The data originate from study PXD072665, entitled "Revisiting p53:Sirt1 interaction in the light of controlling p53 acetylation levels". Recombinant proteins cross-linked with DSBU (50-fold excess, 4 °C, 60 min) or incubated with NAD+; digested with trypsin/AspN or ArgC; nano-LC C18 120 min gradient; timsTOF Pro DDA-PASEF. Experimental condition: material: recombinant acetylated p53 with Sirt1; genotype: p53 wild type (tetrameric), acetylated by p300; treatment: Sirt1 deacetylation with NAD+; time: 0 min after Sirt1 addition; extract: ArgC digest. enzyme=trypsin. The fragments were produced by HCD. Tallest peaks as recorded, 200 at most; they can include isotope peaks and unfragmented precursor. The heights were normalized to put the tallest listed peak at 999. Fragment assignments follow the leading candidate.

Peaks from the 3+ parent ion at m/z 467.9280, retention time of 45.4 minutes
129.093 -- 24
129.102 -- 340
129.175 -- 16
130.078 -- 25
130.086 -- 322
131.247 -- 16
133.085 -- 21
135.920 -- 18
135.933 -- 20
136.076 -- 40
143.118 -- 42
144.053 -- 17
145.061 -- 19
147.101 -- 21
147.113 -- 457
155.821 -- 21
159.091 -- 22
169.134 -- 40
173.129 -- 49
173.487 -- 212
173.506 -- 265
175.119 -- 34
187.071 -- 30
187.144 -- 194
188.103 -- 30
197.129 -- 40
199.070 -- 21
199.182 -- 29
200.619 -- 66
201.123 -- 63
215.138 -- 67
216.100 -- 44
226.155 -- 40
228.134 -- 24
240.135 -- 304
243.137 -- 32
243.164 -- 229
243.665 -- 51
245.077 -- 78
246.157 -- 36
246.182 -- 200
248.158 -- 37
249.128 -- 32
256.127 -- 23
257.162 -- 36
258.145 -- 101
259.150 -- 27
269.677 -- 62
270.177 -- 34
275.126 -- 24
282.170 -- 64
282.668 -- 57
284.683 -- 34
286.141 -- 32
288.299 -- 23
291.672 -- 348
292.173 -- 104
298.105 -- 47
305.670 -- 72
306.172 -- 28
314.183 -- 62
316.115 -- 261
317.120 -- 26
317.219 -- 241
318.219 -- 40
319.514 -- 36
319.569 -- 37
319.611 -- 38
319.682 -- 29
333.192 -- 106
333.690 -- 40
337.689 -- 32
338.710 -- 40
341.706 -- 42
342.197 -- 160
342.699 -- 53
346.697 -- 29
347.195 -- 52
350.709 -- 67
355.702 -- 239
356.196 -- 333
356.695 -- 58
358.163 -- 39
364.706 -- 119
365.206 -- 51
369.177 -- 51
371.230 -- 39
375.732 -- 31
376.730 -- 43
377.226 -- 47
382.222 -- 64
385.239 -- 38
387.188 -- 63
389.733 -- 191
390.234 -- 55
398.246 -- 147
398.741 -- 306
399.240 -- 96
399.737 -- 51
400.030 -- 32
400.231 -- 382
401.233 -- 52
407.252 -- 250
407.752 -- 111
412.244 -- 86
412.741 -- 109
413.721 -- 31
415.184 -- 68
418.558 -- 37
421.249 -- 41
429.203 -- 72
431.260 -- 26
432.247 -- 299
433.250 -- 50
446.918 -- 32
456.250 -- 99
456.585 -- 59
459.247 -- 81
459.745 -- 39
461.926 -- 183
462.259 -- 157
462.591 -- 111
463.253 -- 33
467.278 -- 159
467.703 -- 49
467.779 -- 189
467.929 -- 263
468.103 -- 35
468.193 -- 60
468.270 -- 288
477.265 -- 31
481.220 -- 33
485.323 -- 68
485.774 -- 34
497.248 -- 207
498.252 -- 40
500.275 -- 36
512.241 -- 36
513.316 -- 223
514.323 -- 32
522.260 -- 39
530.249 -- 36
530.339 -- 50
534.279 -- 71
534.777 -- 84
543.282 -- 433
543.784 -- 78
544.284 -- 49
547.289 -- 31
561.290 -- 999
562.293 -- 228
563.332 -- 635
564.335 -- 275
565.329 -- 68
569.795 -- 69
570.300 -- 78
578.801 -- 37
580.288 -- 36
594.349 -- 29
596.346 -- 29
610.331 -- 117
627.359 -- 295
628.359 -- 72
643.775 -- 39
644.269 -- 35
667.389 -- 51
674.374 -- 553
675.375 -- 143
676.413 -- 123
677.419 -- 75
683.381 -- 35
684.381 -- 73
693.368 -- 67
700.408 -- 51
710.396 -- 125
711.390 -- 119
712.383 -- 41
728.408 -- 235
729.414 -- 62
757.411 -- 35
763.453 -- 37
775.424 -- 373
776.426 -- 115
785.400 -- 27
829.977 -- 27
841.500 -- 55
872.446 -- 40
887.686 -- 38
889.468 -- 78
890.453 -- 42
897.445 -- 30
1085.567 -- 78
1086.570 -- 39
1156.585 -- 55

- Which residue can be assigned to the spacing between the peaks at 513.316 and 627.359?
  Here the gap is 114.043, a match for asparagine (N) with its residue mass of 114.043.

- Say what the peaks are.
  y1+ (147.11) | y2+ (246.18) | y3+ (317.22) | y4+ (432.25) | y5+ (561.29) | y6+ (674.37) | y6++ (337.69) | y7+ (775.42) | y8+ (889.47) | b3+ (400.23) | b3++ (200.62) | b4+ (513.32) | b4++ (257.16) | b5+ (627.36) | b5++ (314.18) | b6+ (728.41) | b6++ (364.71) | b7++ (421.25) | b8++ (485.77) | b9+ (1085.57) | b9++ (543.28) | b10++ (578.80) | y1-H2O+ (129.10) | y1-NH3+ (130.09) | y7-H2O+ (757.41) | y8-NH3+ (872.45) | b3-H2O+ (382.22) | b4-H2O++ (248.16) | b5-NH3+ (610.33) | b5-NH3++ (305.67) | b6-H2O+ (710.40) | b6-H2O++ (355.70) | b6-NH3++ (356.20) | b7-H2O++ (412.24) | b7-NH3++ (412.74) | b9-H2O++ (534.28) | b9-NH3++ (534.78) | b10-H2O++ (569.80) | a4+ (485.32) | a6+ (700.41) | parent-H2O+++ (461.93) | parent+++ (467.93) | internal-DA (187.07) | internal-TI-CO (187.14) | internal-NT-CO (188.10) | internal-TI-H2O (197.13) | internal-TI (215.14) | internal-NT (216.10) | internal-IN (228.13) | internal-IE (243.14) | internal-ED (245.08) | internal-DAV (286.14) | internal-EDA-H2O (298.11) | internal-EDA (316.12) | internal-IED (358.16) | internal-EDAV (415.18) | b5-NH3++ isotope (306.17) | internal-EDA isotope (317.12) | y3+ isotope (318.22) | b6-NH3++ isotope (356.70) | b6++ isotope (365.21) | b3+ isotope (401.23) | y4+ isotope (433.25) | parent-H2O+++ isotope (462.26) | parent-H2O+++ 2nd isotope (462.59) | b4+ isotope (514.32) | b9++ isotope (543.78) | b9++ 2nd isotope (544.28) | y5+ isotope (562.29) | b10-H2O++ isotope (570.30) | b5+ isotope (628.36) | y6+ isotope (675.38) | b6+ isotope (729.41) | y7+ isotope (776.43) | b9+ isotope (1086.57)

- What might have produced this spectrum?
  * RKDINTIEDAVK (99%)

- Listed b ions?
  b3, b4, b5, b6, b7, b8, b9 and b10.

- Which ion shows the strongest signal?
  The signal at m/z 561.290 is annotated y5+: the last 5 residues (EDAVK), charge 1+.

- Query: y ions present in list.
  y1, y2, y3, y4, y5, y6, y7 and y8.